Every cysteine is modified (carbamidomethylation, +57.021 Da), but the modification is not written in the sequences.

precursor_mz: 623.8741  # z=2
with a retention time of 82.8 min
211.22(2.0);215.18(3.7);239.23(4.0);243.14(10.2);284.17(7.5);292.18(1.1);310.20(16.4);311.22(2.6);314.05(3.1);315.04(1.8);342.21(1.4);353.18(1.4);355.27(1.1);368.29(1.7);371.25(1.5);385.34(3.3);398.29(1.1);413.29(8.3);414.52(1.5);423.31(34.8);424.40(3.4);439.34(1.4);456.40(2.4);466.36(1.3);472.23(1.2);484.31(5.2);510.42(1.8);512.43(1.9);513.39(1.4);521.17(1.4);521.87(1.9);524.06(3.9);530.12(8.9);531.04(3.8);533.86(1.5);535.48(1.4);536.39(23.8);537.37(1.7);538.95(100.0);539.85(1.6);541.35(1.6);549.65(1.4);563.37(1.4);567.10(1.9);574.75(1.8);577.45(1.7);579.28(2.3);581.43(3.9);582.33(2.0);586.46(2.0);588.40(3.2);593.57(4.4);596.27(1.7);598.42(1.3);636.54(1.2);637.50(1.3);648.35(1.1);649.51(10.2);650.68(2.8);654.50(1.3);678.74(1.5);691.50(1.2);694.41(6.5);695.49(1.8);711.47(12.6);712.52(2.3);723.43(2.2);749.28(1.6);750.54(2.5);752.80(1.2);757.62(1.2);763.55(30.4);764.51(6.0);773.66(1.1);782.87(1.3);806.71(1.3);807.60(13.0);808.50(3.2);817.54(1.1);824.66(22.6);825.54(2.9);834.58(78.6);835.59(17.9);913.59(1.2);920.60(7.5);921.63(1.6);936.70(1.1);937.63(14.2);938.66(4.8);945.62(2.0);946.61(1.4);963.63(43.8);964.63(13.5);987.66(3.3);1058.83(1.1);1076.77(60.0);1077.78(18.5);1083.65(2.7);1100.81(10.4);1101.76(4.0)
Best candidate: AVLEANLLLYK (high, 99%)
Modifications: none
Formula: C59H99N13O16
Matched intensity: 84%
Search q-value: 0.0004
Observed mass: 1245.734 Da
Identified fragments: b3 = 284.17; y2 = 310.20; a4 = 385.34; b4 = 413.29; y3 = 423.31; y3 isotope = 424.40; a5 = 456.40; b5 = 484.31; y9-H2O++ = 530.12; y4 = 536.39; y4 isotope = 537.37; y9++ = 538.95; b6-NH3 = 581.43; y10++ = 588.40; y5 = 649.51; y5 isotope = 650.68; b7-NH3 = 694.41; b7-NH3 isotope = 695.49; b7 = 711.47; b7 isotope = 712.52; y6 = 763.55; y6 isotope = 764.51; b8-NH3 = 807.60; b8-NH3 isotope = 808.50; b8 = 824.66; b8 isotope = 825.54; y7 = 834.58; y7 isotope = 835.59; b9-NH3 = 920.60; b9-NH3 isotope = 921.63; b9 = 937.63; b9 isotope = 938.66; y8 = 963.63; y8 isotope = 964.63; y9 = 1076.77; y9 isotope = 1077.78; b10-NH3 = 1083.65; b10 = 1100.81; b10 isotope = 1101.76

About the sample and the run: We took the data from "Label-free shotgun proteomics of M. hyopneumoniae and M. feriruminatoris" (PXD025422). Organisms in this study: Mesomycoplasma hyopneumoniae 232 and Mycoplasma feriruminatoris. Experimental condition: strain: 232; material: cells; medium: Hayflick medium without glucose with 0.5% sodium pyruvate; time: 48 h growth. Digested with trypsin. Setup: LTQ Orbitrap Velos, CID. Fragment m/z values are accurate only to about 0.5.